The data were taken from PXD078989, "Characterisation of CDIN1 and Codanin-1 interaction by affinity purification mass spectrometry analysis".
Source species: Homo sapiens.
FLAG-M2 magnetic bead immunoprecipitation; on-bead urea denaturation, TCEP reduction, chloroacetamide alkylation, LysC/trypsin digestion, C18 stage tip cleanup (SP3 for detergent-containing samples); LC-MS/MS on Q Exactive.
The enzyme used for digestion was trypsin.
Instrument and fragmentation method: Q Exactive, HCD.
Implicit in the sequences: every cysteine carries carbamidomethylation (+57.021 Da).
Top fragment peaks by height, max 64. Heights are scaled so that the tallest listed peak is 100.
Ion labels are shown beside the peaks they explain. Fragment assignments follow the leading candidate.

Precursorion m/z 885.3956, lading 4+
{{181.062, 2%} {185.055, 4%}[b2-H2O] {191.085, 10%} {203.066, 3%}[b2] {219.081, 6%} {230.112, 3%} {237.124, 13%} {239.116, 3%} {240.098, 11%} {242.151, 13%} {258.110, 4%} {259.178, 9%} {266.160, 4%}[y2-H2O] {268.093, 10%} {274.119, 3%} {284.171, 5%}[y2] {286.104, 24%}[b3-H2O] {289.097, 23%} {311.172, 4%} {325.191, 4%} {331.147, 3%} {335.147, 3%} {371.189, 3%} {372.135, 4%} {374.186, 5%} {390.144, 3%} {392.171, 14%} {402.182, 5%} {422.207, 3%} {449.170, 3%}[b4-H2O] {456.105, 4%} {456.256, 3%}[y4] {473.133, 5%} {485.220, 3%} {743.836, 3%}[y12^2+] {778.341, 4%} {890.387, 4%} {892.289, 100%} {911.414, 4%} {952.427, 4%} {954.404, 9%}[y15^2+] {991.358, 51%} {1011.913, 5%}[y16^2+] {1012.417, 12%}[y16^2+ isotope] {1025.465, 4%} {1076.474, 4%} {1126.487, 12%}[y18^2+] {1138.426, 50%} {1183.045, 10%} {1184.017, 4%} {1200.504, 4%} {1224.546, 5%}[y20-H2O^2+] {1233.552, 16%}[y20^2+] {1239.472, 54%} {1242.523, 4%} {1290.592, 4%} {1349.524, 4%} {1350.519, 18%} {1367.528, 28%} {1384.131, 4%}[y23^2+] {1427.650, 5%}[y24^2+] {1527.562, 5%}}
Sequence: DSTYSMSSTLTLTKDEYERHN(-17.03)SYTCEATHK - very weak
Measured neutral mass: 3537.553 Da